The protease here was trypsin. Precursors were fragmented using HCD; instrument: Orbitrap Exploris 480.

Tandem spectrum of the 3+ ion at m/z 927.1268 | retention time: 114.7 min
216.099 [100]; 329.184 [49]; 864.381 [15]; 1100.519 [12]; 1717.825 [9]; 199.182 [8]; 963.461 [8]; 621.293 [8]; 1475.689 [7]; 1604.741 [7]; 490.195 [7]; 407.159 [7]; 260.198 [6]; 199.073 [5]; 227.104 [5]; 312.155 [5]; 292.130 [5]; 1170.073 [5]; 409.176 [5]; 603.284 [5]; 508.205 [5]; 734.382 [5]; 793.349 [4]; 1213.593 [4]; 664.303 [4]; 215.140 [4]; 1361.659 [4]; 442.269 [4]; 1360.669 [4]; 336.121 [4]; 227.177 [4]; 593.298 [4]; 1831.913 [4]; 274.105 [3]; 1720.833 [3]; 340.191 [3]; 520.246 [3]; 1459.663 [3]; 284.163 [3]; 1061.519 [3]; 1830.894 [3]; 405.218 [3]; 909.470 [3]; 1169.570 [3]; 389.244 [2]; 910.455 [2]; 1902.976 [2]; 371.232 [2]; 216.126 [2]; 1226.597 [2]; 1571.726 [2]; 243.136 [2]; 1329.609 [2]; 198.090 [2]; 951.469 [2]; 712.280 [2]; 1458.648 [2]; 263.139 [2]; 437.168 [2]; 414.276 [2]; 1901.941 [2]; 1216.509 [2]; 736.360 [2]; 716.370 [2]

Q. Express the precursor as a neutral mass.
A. With 1.00728 as the proton mass, (m/z − 1.00728) × 3 = 2778.359 Da.

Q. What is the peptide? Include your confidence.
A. SQLITDGYAILEDFLHVAEC[Carbamidomethyl]DEIK (confidence 0.99)

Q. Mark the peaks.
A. 198.09 -> b(2)-H2O+, 199.07 -> b(2)-NH3+, 199.18 -> internal LI-CO, 215.14 -> internal IT, 216.10 -> b(2)+, 227.18 -> internal LI, 243.14 -> internal LE, 260.20 -> y(2)+, 274.11 -> internal TDG, 292.13 -> internal GYA, 312.16 -> b(3)-NH3+, 329.18 -> b(3)+, 336.12 -> internal DGY, 371.23 -> y(3)-H2O+, 389.24 -> y(3)+, 405.22 -> internal GYAI, 407.16 -> internal DGYA, 414.28 -> a(4)+, 437.17 -> internal TDGY, 442.27 -> b(4)+, 664.30 -> y(5)+, 793.35 -> y(6)+, 864.38 -> y(7)+, 951.47 -> y(16)++, 963.46 -> y(8)+, 1061.52 -> y(18)++, 1100.52 -> y(9)+, 1169.57 -> y(20)++, 1170.07 -> y(20)++ isotope, 1213.59 -> y(10)+, 1360.67 -> y(11)+, 1458.65 -> y(12)-NH3+, 1459.66 -> y(12)-NH3+ isotope, 1475.69 -> y(12)+, 1604.74 -> y(13)+, 1717.83 -> y(14)+, 1830.89 -> y(15)+, 1901.94 -> y(16)+

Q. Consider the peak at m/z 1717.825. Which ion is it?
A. It is y(14)+ at m/z 1717.825: the last 14 residues (LEDFLHVAECDEIK), charge 1+.

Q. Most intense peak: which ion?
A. m/z 216.099 represents b(2)+, namely the first 2 residues (SQ), charge 1+.

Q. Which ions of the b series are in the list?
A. b2, b3 and b4.

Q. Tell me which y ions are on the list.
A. y2, y3, y5, y6, y7, y8, y9, y10, y11, y12, y13, y14, y15, y16, y18 and y20.